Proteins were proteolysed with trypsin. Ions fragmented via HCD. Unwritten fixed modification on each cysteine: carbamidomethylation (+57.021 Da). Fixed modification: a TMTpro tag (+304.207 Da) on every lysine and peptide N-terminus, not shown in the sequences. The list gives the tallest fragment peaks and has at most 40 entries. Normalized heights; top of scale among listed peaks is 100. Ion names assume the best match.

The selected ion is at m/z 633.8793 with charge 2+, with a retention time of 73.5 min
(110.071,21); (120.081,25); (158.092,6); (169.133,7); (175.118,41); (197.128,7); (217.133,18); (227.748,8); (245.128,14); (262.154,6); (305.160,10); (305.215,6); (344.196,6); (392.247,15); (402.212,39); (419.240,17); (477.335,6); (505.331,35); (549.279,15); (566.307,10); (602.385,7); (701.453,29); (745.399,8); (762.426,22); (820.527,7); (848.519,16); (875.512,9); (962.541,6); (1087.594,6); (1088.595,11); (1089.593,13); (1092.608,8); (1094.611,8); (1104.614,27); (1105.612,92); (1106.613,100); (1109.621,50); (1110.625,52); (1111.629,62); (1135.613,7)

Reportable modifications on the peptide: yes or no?
No reportable modification.

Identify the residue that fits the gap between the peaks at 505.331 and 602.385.
The gap is 97.054, which matches proline (P), residue mass 97.053.

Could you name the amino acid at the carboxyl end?
Arginine (R).

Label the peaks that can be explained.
{"y1": 175.118, "y3": 419.240, "y4": 566.307, "y6": 762.426, "y7": 875.512, "b1": 392.247, "b2": 505.331, "b3": 602.385, "b4": 701.453, "b5": 848.519, "y1-17": 158.092, "y2-17": 305.160, "y3-17": 402.212, "y4-17": 549.279, "y6-17": 745.399, "a2": 477.335, "a5": 820.527, "internal PVF": 344.196, "imm(F)": 120.081, "tag ion": 305.215}

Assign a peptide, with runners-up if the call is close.
SLPVFPFR (secure)

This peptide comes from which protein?
Pre-mRNA-splicing factor ATP-dependent RNA helicase DHX16 (DHX16, O60231), residues 398 to 405.

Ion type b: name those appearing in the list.
b1, b2, b3, b4 and b5.

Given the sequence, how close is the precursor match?
The theoretical m/z is 633.8801, which gives an error of -1.3 ppm.

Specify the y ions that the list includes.
y1, y3, y4, y6 and y7.